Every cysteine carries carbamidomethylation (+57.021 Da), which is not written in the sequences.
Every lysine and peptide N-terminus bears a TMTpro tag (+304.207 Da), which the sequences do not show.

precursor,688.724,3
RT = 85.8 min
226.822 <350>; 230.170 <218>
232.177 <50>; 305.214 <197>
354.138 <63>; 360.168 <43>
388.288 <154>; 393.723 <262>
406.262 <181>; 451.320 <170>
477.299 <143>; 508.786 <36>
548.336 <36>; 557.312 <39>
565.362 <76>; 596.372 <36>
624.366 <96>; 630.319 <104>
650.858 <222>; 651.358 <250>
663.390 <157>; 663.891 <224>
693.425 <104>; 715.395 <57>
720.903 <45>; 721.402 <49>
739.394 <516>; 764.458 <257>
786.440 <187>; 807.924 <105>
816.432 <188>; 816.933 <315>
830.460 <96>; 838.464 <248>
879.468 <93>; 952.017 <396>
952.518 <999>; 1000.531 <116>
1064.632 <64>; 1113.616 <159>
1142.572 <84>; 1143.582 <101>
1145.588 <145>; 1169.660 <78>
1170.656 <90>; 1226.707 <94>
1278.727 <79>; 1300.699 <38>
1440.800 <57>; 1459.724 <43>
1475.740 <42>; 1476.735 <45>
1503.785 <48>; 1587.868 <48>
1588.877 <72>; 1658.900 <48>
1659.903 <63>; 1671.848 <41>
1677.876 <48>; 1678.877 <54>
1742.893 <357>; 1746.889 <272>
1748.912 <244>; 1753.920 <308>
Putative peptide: TAFDVILVDAGANK plus a sodium ion in place of a proton (+21.982 Da), site not determined
Certainty: 90%
From protein: Large ribosomal subunit protein bL12 (rplL, Q6MJ06) | Protein's organism: Bdellovibrio bacteriovorus | Observed mass: 2063.150 Da
Fragment matches:
305.214 → intact tag
406.262 → b1
451.320 → y1
477.299 → b2
548.336 → y2-NH3
557.312 → y8^2+
565.362 → y2
596.372 → a3
624.366 → b3
663.390 → y10^2+
663.891 → y10^2+ 13C
693.425 → y4
720.903 → y11^2+
721.402 → y11^2+ 13C
739.394 → b4
764.458 → y5
838.464 → b5
1000.531 → y7
1064.632 → b7
1113.616 → y8
1226.707 → y9
1300.699 → b9
1440.800 → y11
1587.868 → y12
1588.877 → y12 13C
1658.900 → y13
1659.903 → y13 13C

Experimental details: The peptides result from digestion with trypsin. Acquisition instrument: Orbitrap Fusion Lumos.